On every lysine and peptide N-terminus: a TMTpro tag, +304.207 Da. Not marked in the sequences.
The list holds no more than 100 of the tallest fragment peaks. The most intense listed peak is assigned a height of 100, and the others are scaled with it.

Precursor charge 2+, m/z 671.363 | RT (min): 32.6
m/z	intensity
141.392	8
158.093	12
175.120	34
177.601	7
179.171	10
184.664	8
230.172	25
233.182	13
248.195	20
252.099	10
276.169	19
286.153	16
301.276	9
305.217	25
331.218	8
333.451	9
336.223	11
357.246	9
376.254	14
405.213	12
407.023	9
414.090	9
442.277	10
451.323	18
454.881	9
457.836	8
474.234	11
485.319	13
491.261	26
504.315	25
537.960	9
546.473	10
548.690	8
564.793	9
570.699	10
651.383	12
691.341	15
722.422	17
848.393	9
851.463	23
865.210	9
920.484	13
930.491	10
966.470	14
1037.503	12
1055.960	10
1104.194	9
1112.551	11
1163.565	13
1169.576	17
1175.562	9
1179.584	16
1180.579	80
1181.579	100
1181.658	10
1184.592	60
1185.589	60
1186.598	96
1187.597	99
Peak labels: [(175.120, "y1 +R"), (491.261, "y4 +STQ"), (691.341, "y6 +AE"), (966.470, "y8 +QF"), (376.254, "b1 +A"), (504.315, "b2 +Q"), (651.383, "b3 +F"), (722.422, "b4 +A"), (851.463, "b5 +E"), (158.093, "y1-NH3"), (286.153, "y2-NH3"), (474.234, "y4-NH3"), (920.484, "b6-H2O"), (305.217, "whole tag")]
Shortlist:
  AQFAESTQR 0.99
Theoretical neutral mass: 1340.7009 Da
Intensity explained: 22%
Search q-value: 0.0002
Organism: Mus musculus

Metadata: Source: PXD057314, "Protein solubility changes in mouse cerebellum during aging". Derived from Mus musculus. Sample conditions: run type: fraction series; material: cerebellum; fraction: 54. The digestion used trypsin. Spectra were recorded on Orbitrap Exploris 480 using HCD fragmentation.